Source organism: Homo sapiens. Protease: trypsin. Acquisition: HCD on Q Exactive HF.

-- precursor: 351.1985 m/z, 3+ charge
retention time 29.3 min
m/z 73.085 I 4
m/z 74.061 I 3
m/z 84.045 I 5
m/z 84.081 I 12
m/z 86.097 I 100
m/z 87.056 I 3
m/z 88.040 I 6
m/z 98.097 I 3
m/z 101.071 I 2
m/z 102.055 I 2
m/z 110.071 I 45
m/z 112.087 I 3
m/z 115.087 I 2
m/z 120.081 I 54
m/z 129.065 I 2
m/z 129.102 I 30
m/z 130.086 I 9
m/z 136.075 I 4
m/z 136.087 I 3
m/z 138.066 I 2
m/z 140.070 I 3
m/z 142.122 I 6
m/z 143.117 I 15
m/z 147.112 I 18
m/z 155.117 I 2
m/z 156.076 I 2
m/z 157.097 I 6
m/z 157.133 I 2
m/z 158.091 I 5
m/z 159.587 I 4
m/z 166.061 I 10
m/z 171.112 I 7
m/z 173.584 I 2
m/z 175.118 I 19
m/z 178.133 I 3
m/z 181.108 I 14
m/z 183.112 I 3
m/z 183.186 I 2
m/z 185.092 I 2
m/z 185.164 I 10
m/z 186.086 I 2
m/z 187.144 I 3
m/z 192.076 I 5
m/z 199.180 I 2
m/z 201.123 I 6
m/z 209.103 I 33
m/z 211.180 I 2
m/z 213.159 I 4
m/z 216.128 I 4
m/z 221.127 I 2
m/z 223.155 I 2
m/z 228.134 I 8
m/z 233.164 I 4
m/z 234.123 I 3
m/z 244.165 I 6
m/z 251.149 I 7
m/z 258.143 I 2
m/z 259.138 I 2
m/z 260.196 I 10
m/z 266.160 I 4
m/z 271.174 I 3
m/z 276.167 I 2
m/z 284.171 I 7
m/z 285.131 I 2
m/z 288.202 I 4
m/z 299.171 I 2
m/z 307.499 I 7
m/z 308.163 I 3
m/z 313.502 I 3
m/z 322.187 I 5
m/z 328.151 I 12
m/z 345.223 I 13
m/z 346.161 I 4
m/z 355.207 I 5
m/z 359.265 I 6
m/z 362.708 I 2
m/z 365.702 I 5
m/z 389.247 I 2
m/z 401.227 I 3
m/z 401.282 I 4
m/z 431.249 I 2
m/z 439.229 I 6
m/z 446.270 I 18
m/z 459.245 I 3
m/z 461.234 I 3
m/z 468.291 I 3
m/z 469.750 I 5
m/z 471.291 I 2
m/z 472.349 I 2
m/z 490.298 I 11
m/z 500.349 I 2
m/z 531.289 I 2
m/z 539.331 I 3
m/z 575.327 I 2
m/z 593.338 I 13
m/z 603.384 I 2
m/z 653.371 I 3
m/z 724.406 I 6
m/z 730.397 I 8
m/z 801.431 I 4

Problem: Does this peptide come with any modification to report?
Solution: No, nothing to report.

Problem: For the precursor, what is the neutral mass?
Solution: 1050.574 Da, where the mass equals 3 times (m/z − 1.00728).

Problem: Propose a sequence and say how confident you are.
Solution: IHAHFTGLR (confidence 99%)

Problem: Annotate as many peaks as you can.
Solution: 74.061 (imm(T)); 86.097 (imm(L/I)); 110.071 (imm(H)); 112.087 (imm(R-NH3)); 120.081 (imm(F)); 143.117 (int GL-CO); 158.091 (y1-NH3); 171.112 (int GL); 175.118 (y1); 181.108 (int HA-CO); 209.103 (int HA); 223.155 (a2); 251.149 (b2); 271.174 (y2-NH3); 285.131 (int HF); 288.202 (y2); 313.502 (y8+++); 322.187 (b3); 345.223 (y3); 346.161 (int HAH); 365.702 (y6++); 431.249 (a4); 446.270 (y4); 459.245 (b4); 461.234 (y8-NH3++); 469.750 (y8++); 575.327 (y5-H2O); 593.338 (y5); 730.397 (y6); 801.431 (y7)